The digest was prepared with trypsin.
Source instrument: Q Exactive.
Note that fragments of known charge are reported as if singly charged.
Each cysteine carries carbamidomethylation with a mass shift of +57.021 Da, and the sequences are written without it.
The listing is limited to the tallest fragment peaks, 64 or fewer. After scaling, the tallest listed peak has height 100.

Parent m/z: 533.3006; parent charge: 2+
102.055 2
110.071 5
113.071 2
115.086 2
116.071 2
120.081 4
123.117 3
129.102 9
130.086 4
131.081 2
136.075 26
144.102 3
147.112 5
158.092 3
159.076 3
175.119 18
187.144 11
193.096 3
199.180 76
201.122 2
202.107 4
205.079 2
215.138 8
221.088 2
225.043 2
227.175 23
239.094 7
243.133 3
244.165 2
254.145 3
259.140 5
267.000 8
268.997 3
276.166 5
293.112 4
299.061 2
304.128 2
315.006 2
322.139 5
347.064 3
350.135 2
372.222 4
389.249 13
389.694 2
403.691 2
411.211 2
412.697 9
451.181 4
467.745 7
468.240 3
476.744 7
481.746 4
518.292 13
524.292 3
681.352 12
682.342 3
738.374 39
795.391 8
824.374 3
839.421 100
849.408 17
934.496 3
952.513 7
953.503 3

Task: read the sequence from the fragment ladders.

At charge 2+, a precursor m/z of 533.3006 gives a neutral mass of 1064.587 Da.

The y series is read from the C-terminus and starts from water plus a proton (19.018):
y1 175.119: +156.101 = R
y2 276.166: +101.047 = T
y3 389.249: +113.083 = L/I
y4 518.292: +129.043 = E
y5 681.352: +163.060 = Y
y6 738.374: +57.022 = G
y7 839.421: +101.047 = T
y8 952.513: +113.092 = L/I
Step from the final y ion to the whole peptide (MH+): 113.08 = L/I

The peptide matched here is LLTGYELTR; its mass is calculated as 1064.587 Da. The masses do not tell L from I, so that choice is not read from the ladders.

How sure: 0.99
Interpreted peaks:
- 102.06: imm E
- 131.08: TG-CO internal
- 136.08: imm Y
- 158.09: y1-NH3
- 159.08: TG internal
- 175.12: y1
- 187.14: LT-CO internal
- 199.18: a2
- 215.14: LT internal
- 227.18: b2
- 243.13: EL internal
- 259.14: y2-NH3
- 276.17: y2
- 293.11: YE internal
- 304.13: TGY-H2O internal
- 322.14: TGY internal
- 350.14: GYE internal
- 372.22: y3-NH3
- 389.25: y3
- 411.21: y7-H2O^2+
- 451.18: TGYE internal
- 468.24: y8-NH3^2+
- 518.29: y4
- 524.29: prec-H2O^2+
- 681.35: y5
- 738.37: y6
- 839.42: y7
- 934.50: y8-H2O
- 952.51: y8